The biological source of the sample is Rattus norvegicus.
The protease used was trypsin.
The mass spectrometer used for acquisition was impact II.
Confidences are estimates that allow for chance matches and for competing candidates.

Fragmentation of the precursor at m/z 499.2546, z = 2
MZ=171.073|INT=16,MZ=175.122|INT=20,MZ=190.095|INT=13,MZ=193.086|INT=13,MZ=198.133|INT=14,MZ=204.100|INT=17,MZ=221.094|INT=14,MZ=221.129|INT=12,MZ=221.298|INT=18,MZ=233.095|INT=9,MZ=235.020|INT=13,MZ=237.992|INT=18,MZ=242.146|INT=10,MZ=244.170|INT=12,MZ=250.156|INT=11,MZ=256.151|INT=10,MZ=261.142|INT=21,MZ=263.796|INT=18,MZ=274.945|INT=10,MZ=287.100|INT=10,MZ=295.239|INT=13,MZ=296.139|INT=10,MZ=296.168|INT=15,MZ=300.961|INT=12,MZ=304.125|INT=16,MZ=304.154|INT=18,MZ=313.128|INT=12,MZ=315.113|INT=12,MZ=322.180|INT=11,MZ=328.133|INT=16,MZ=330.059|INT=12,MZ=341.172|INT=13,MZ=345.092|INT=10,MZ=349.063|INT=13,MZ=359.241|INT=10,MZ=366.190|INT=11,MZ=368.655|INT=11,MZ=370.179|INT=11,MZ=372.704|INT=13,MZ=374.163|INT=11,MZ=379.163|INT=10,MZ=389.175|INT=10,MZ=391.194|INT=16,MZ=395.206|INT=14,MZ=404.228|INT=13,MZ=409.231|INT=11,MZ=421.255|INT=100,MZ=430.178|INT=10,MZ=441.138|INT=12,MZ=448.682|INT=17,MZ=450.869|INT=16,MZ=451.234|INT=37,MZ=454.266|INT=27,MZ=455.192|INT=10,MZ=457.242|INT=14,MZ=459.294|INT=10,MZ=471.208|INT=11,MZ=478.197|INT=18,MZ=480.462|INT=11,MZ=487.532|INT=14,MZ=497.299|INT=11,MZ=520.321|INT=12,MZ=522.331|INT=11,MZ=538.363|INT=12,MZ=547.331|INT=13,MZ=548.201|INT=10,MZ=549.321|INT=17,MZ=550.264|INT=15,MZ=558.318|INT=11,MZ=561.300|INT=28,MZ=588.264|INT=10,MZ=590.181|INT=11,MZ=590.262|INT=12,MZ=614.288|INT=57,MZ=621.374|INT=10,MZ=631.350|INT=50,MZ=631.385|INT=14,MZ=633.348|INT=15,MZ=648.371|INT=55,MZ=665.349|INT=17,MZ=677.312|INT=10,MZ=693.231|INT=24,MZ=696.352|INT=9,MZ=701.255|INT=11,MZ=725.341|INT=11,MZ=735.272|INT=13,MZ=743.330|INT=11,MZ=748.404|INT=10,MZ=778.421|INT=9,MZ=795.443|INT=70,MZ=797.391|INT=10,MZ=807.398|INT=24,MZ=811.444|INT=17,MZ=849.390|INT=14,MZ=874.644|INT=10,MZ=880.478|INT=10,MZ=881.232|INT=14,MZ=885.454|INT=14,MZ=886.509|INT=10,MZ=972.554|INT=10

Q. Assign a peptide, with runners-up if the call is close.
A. SDFQVFVR (prob. 99%)

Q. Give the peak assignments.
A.
| m/z | ion |
|---|---|
| 175.122 | y1 |
| 404.228 | y3-NH3 |
| 421.255 | y3 |
| 478.197 | b4 |
| 520.321 | y4 |
| 631.350 | y5-NH3 |
| 648.371 | y5 |
| 778.421 | y6-NH3 |
| 795.443 | y6 |

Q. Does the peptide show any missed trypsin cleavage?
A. Missed sites: 0.